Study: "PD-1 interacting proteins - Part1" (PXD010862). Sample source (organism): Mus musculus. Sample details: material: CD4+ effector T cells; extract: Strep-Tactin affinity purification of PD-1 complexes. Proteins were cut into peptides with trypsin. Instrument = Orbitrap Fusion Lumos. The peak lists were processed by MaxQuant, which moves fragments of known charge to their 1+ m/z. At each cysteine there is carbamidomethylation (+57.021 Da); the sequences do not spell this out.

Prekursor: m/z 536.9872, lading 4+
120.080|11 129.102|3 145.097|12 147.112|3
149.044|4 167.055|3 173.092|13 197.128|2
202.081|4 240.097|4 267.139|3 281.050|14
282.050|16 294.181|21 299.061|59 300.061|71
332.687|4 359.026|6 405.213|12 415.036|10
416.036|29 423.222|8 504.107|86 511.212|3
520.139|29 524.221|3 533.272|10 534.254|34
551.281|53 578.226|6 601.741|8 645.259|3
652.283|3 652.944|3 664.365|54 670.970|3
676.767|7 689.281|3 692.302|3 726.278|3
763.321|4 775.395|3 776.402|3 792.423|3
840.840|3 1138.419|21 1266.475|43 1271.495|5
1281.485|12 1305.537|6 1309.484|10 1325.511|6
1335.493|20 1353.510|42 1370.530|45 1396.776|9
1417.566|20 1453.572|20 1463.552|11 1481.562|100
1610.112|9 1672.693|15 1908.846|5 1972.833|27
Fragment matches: 147.112 -> y1 +K | 294.181 -> y2 +F | 423.222 -> y3 +E | 551.281 -> y4 +Q | 664.365 -> y5 +I | 332.687 -> y5++ | 792.423 -> y6 +Q | 763.321 -> y12++ | 1672.693 -> y13 +F | 1972.833 -> y16 +SNV | 173.092 -> b2 +AT | 1138.419 -> b10 | 1266.475 -> b11 +Q | 1353.510 -> b12 +S | 1481.562 -> b13 +Q | 129.102 -> y1-H2O | 405.213 -> y3-H2O | 533.272 -> y4-H2O | 534.254 -> y4-NH3 | 267.139 -> y4-H2O++ | 775.395 -> y6-NH3 | 1908.846 -> y16-CH4SO | 1335.493 -> b12-H2O | 1417.566 -> b13-CH4SO | 1463.552 -> b13-H2O | 145.097 -> a2 | 1325.511 -> a12 | 1453.572 -> a13 | 202.081 -> SN internal | 120.080 -> imm F
Candidate: ATSNVFAM(+15.99)FDQSQIQEFK and a calcium ion in place of two protons (+37.947 Da), position not fixed by the fragments (probable, 90%)
Neutral mass: 2143.920 Da